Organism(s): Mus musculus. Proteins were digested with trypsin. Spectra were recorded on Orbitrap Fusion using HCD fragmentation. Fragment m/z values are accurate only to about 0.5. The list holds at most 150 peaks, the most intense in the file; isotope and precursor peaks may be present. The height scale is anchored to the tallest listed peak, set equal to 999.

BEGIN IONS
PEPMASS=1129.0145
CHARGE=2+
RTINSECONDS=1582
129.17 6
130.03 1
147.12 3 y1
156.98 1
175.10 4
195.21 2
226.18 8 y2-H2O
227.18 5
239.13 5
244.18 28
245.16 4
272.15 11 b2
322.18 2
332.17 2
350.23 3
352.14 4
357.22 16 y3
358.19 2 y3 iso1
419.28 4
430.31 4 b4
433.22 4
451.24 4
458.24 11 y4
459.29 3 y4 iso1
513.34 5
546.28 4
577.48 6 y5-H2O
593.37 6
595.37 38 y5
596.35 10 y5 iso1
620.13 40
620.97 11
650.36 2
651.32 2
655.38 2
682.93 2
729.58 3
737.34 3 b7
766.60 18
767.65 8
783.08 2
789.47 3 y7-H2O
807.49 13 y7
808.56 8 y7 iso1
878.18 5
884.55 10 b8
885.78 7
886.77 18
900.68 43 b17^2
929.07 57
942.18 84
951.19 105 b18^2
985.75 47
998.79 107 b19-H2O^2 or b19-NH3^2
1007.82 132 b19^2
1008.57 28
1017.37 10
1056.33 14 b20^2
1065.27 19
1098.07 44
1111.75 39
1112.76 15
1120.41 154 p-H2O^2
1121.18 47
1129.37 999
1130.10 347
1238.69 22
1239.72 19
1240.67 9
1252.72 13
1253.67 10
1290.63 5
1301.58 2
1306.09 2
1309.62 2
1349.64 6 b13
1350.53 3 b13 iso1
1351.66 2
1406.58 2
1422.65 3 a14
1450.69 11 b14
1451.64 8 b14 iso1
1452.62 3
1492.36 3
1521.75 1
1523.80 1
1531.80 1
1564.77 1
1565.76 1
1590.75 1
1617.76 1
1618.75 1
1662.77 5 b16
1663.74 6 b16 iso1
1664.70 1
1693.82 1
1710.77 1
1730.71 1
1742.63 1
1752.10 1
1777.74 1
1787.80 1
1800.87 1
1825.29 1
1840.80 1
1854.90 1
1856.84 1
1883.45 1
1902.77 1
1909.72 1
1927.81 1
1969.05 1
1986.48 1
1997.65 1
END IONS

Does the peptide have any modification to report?
No, none.

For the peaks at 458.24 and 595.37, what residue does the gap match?
A residue mass of 137.06, that of histidine (H), matches the observed gap of 137.13.

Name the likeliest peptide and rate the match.
RDSAYGSFSTCSSTPDHTLPK, confident, 99%